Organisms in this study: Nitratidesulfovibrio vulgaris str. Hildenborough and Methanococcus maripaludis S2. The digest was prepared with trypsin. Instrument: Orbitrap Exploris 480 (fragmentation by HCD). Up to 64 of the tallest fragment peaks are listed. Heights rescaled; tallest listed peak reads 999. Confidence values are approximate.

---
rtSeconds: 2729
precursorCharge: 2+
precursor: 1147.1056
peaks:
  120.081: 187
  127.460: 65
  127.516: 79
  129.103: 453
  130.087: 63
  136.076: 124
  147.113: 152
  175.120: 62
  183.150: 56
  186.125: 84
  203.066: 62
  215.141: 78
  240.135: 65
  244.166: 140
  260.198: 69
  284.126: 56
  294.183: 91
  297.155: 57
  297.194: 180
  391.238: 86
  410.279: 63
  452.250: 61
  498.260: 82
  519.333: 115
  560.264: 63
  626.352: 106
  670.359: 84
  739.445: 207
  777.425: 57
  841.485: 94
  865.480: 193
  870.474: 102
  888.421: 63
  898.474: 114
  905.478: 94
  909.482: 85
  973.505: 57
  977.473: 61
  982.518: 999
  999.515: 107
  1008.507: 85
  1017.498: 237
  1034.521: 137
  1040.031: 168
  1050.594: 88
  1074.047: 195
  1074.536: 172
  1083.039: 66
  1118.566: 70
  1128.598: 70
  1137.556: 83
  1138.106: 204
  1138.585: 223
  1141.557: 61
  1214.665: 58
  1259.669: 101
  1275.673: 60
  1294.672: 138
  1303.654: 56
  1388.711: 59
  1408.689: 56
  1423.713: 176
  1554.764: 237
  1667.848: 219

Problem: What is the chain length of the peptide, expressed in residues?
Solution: The peptide has 19 residues.

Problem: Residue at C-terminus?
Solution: Lysine, i.e. K.

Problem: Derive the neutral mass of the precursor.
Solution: Result 2292.197 Da; calc: (m/z − 1.00728) × 2.

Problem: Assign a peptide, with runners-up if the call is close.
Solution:
  ITDPAKLMEFIEQEEKMLK - near certain

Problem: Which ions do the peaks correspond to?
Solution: 147.113 = y1, 260.198 = y2, 391.238 = y3, 519.333 = y4, 777.425 = y6, 905.478 = y7, 1034.521 = y8, 1294.672 = y10, 1423.713 = y11, 1554.764 = y12, 1667.848 = y13, 898.474 = y14^2+, 982.518 = y16^2+, 1040.031 = y17^2+, 215.141 = b2, 498.260 = b5, 626.352 = b6, 739.445 = b7, 870.474 = b8, 999.515 = b9, 1259.669 = b11, 1388.711 = b12, 1017.498 = b17^2+, 1074.047 = b18^2+, 129.103 = y1-H2O, 130.087 = y1-NH3, 973.505 = y16-H2O^2+, 1128.598 = b10-H2O, 1008.507 = b17-H2O^2+, 1138.106 = precursor-H2O^2+, 1138.585 = precursor-NH3^2+, 284.126 = int DPA, 297.194 = int PAK, 410.279 = int PAKL, 670.359 = int PAKLME, 120.081 = imm F

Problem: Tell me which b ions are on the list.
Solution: b2, b5, b6, b7, b8, b9, b11, b12, b17 and b18.

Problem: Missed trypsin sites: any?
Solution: 2 in total, after K6 and K16.